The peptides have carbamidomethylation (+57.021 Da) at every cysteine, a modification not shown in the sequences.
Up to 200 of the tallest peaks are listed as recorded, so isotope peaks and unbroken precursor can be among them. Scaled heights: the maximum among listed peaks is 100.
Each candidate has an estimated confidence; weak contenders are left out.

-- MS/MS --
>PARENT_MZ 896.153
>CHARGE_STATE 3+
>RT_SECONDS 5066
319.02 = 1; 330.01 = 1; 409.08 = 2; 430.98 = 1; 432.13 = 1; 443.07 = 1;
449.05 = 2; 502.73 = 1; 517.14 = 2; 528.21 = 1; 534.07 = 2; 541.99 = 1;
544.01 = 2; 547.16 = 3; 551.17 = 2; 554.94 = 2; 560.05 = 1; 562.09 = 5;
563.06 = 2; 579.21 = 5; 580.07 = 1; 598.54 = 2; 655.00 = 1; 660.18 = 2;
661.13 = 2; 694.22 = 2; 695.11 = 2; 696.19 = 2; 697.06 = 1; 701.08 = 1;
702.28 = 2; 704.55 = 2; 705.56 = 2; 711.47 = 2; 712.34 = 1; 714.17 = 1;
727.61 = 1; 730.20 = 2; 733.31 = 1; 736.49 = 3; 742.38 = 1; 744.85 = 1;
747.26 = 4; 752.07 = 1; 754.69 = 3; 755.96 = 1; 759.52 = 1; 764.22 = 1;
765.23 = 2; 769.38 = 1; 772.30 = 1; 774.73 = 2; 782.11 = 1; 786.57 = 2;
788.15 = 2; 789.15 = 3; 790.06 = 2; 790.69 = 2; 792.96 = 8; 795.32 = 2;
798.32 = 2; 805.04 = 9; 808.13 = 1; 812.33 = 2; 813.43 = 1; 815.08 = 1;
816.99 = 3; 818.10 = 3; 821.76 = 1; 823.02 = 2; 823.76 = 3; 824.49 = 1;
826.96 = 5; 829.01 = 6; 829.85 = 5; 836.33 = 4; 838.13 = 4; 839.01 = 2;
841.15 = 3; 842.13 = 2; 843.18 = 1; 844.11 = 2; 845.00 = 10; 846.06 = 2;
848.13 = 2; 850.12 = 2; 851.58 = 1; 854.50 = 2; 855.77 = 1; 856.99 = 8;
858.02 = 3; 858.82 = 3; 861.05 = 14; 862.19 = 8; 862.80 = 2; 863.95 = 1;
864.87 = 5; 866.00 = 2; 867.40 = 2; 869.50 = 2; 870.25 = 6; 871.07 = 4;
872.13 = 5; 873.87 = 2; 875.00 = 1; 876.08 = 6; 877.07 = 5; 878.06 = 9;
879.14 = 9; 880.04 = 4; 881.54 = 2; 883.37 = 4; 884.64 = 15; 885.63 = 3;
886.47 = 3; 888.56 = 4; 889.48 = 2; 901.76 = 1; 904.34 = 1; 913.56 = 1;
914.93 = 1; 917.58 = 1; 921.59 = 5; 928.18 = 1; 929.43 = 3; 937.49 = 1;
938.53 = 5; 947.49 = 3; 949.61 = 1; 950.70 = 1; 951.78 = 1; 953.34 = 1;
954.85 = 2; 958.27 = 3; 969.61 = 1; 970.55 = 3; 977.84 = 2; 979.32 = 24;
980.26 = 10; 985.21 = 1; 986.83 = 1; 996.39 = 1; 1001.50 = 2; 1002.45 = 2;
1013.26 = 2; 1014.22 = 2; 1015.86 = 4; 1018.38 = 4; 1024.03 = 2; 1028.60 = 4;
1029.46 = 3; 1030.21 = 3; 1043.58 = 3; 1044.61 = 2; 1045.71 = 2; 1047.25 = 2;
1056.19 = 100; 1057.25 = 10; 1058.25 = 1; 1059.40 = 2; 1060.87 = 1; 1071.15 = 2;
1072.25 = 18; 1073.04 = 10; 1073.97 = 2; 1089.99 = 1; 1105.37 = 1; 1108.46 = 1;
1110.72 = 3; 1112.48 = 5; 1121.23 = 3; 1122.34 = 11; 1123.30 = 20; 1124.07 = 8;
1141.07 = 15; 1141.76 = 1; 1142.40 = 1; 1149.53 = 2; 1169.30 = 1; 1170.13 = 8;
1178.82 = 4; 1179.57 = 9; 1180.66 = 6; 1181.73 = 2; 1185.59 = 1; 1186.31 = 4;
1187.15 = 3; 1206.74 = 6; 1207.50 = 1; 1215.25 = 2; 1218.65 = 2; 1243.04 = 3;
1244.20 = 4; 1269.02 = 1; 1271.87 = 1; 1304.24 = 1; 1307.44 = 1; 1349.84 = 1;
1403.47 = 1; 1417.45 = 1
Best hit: SNQLTSVDSGLLSNLGALTELRLER
Est. probability: 0.99
Modifications: none
Calculated mass: 2685.4297 Da
Bond coverage: 7 of 24
Cleavage: one end was not made by the enzyme
Order not fixed by the main ion series: S1-Q3, D8-S9, G10-L11, L12-R25
What each peak is:
792.96	y_14++
878.06	y_16++
979.32	y_18++
1028.60	y_19++
1072.25	y_20++
1122.34	y_21++
1179.57	y_22++

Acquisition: Proteolytic enzyme: trypsin. Spectra were acquired by CID fragmentation. Fragment masses are of low resolution, good to about 0.5 m/z.